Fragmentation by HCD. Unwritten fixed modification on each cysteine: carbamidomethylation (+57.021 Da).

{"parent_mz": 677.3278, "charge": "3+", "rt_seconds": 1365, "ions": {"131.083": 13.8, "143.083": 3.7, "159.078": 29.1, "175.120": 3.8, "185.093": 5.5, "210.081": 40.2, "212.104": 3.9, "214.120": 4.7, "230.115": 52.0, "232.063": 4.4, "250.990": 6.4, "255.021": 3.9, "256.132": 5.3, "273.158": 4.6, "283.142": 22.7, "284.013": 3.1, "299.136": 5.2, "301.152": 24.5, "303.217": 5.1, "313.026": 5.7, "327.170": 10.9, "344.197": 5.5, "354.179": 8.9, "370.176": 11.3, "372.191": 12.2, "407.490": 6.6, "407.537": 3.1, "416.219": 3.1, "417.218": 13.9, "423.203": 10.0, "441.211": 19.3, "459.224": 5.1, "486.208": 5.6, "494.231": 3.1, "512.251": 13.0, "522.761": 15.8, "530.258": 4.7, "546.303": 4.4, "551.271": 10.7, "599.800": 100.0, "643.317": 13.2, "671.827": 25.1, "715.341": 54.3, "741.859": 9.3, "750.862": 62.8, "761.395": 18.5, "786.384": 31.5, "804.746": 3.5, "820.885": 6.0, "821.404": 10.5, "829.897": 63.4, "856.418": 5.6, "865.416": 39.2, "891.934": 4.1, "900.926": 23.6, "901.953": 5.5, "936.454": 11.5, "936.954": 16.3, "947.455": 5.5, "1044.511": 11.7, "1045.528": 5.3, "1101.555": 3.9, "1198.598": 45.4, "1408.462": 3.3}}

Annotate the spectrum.
175.120 (y1 +R) | 303.217 (y2 +K) | 546.303 (y5 +GGE) | 761.395 (y8 +GSA) | 947.455 (y10 +GE) | 1044.511 (y11 +P) | 522.761 (y11^2) | 551.271 (y12^2 +G) | 1198.598 (y13 +P) | 599.800 (y13^2) | 643.317 (y14^2 +S) | 671.827 (y15^2 +G) | 715.341 (y16^2 +S) | 750.862 (y17^2 +A) | 786.384 (y18^2 +A) | 829.897 (y19^2 +S) | 865.416 (y20^2 +A) | 900.926 (y21^2 +A) | 936.454 (y22^2 +A) | 159.078 (b2 +SA) | 230.115 (b3 +A) | 301.152 (b4 +A) | 372.191 (b5 +A) | 459.224 (b6 +S) | 530.258 (b7 +A) | 741.859 (y17-18^2) | 820.885 (y19-18^2) | 856.418 (y20-18^2) | 891.934 (y21-18^2) | 212.104 (b3-18) | 283.142 (b4-18) | 354.179 (b5-18) | 441.211 (b6-18) | 512.251 (b7-18) | 131.083 (a2) | 273.158 (a4) | 344.197 (a5) | 143.083 (int AA) | 185.093 (int SP) | 214.120 (int AAA) | 299.136 (int GSPG) | 936.954 (y22^2 M+1)

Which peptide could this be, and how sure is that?
SAAAASAASGSPGPGEGSAGGEKR [99%]

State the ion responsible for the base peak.
The identity of the m/z 599.800 peak is y13^2: the last 13 residues (PGPGEGSAGGEKR), charge 2+.

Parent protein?
Transcription intermediary factor 1-beta (TRIM28, Q13263), residues 9 to 32.

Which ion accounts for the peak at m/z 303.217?
m/z 303.217 = y2; the last 2 residues (KR), charge 1+.